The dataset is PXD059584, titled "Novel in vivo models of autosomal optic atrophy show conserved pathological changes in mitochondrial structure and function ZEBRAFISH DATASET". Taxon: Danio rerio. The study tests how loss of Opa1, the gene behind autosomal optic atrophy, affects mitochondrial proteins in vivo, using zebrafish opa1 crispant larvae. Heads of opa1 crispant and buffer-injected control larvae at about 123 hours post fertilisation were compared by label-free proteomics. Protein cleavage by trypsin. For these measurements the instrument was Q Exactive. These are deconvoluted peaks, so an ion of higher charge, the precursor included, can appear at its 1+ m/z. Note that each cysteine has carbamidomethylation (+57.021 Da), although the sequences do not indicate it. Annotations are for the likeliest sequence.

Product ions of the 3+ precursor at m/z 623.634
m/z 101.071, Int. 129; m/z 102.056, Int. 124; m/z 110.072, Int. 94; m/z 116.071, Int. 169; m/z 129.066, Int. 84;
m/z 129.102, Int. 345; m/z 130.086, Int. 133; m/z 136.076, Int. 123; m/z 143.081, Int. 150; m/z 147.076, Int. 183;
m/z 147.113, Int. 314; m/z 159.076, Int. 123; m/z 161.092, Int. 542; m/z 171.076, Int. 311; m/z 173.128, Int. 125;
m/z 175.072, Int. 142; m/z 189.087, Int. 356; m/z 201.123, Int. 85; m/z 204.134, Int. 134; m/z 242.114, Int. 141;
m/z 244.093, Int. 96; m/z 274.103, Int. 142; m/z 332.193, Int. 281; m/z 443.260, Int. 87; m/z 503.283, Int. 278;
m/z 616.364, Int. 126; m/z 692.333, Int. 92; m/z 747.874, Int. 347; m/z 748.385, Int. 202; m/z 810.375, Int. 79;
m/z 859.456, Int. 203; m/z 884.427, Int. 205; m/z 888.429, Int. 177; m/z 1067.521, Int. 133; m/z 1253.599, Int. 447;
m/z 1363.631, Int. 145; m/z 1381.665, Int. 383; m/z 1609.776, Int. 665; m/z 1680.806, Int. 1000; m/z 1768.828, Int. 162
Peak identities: 1680.806 is y15, 1609.776 is y14, 161.092 is a2, 1253.599 is y11, 1381.665 is y12, 189.087 is b2, 747.874 is y13^2, 129.102 is y1-H2O, 147.113 is y1, 171.076 is b2-H2O, 332.193 is y4, 884.427 is y16^2, 274.103 is int(SAD), 242.114 is b3-H2O, 1067.521 is y10, 130.086 is y1-NH3, 101.071 is Imm-Q, 102.056 is Imm-E, 159.076 is int(SA), 110.072 is Imm-H, 201.123 is y2-NH3, 129.066 is int(GA), 810.375 is y8
Peptide: TSADLQWTRPEHDGGAK
Match confidence: 99%
Chemical formula: C79H121N25O28
Theoretical neutral mass: 1867.8813 Da
Bond coverage: 10 of 16
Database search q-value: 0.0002
Protein: Titin isoform X1 (ttn.1, A0AC58GHJ4)
Taxon: Danio rerio
Measured neutral mass: 1867.880 Da
Residues the ladder does not order: T8-R9, P10-D13, G14-A16